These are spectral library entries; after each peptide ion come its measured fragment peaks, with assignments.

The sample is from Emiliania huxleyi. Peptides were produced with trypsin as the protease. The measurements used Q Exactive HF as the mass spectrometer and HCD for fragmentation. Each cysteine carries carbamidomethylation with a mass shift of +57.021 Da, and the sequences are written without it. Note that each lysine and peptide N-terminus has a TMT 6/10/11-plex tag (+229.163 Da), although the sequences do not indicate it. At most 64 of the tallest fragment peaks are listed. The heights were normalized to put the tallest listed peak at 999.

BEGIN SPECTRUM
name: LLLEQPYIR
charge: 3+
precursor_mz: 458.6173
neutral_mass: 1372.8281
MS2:
101.0714=119 "Imm-Q"
102.0554=225 "Imm-E"
115.0870=28
116.0710=36
120.0811=229
132.1021=46
133.0862=24
136.0759=186 "Imm-Y"
156.1134=65
158.0927=70 "y1-17"
161.0922=22
173.1498=36
175.1192=450 "y1"
176.1599=33
186.1531=42
188.1598=66
195.0765=25
208.1082=28
215.1393=22 "LE-28 internal"
223.0717=26
229.1671=56
230.1704=936 "tag ion"
233.1287=249 "PY-28 internal"
240.0981=98
241.0822=31
243.1342=33 "LE internal"
248.1810=270
249.1599=120 "YI-28 internal"
255.1452=30
261.1235=170 "PY internal"
263.1918=49
271.1767=87 "y2-17"
274.6632=72 "y4^2"
277.1547=23 "YI internal"
288.2031=134 "y2"
292.1295=26
315.2595=236 "a1"
329.6874=60
342.2509=26
342.2700=37
343.2545=838 "b1"
345.1973=66
359.2126=28
376.2759=63
414.2918=72
428.3437=130 "a2"
430.2869=26
434.2404=41 "y3-17"
451.2666=174 "y3"
455.3356=47
456.3385=999 "b2"
471.3134=40
531.2927=59 "y4-17"
541.4277=50 "a3"
548.3195=544 "y4"
569.4227=434 "b3"
572.3610=24
600.3554=110
610.4128=78
659.3505=45 "y5-17"
670.4699=26 "a4"
671.3939=36
698.4651=89 "b4"
770.3834=21
END SPECTRUM
ID confidence: 99%